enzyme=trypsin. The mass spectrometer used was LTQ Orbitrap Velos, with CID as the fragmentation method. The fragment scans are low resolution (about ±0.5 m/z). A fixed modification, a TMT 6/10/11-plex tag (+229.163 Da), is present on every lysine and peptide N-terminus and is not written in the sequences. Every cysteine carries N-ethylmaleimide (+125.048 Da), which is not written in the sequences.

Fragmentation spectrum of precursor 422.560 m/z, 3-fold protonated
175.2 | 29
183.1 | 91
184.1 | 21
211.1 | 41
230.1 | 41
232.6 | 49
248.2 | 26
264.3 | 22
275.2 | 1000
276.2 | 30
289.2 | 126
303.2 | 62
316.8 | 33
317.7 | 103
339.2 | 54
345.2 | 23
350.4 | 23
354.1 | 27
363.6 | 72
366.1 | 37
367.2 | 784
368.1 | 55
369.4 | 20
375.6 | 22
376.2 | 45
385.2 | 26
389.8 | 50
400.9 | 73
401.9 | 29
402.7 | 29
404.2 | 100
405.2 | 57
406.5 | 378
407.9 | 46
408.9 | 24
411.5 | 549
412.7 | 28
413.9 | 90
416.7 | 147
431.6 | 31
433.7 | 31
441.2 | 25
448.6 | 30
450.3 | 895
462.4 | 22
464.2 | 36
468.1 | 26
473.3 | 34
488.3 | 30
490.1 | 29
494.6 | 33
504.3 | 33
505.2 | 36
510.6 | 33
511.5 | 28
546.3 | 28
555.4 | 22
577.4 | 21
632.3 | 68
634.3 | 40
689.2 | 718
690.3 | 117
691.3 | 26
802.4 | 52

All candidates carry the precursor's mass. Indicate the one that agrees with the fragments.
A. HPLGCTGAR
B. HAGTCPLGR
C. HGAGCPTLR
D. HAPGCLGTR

A, that is, HPLGCTGAR. Number of matched b and y ions: 21 for A, 9 for B, 8 for C and 7 for D.

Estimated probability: 99%
What each peak is:
175.2 y1
289.2 b3(2+)
303.2 y3
317.7 b4(2+)
339.2 a1
345.2 y6(2+)
367.2 b1
368.1 b1 13C
404.2 y4
416.7 p-18(3+)
450.3 y8(2+)
464.2 b2
546.3 b8(2+)
577.4 b3
632.3 y5
634.3 b4
689.2 y6
690.3 y6 13C
802.4 y7